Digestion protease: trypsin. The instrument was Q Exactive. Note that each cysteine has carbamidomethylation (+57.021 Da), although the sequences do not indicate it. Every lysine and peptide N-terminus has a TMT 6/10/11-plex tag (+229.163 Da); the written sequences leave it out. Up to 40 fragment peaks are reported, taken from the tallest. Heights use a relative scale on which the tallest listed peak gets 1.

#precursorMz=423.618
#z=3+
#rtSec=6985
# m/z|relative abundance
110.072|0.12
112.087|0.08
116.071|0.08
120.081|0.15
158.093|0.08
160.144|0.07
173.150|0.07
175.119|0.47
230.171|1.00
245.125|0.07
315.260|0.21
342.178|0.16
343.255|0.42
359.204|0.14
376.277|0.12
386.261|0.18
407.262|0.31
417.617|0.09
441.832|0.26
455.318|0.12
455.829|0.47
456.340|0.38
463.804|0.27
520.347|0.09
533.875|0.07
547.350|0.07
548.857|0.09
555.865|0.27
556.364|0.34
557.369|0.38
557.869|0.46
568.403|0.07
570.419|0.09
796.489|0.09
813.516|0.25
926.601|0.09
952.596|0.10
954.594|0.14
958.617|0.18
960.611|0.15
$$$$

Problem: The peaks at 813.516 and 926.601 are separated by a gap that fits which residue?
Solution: Subtraction gives 113.085, which matches the residue mass of leucine or isoleucine (L/I) (113.084).

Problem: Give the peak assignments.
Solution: 175.12 = y1 +R, 359.20 = y3 +PS, 813.52 = y5 +PK, 407.26 = y5++, 926.60 = y6 +L, 463.80 = y6++, 343.26 = b1 +I, 456.34 = b2 +L, 455.83 = b4++ +PK, 158.09 = y1-NH3, 245.13 = y2-NH3, 342.18 = y3-NH3, 796.49 = y5-NH3, 315.26 = a1, 417.62 = p-H2O+++, 455.32 = int. PK, 568.40 = int. LPK, 112.09 = immonium R-NH3, 230.17 = whole tag

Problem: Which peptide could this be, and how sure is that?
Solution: ILPKPSR (probable)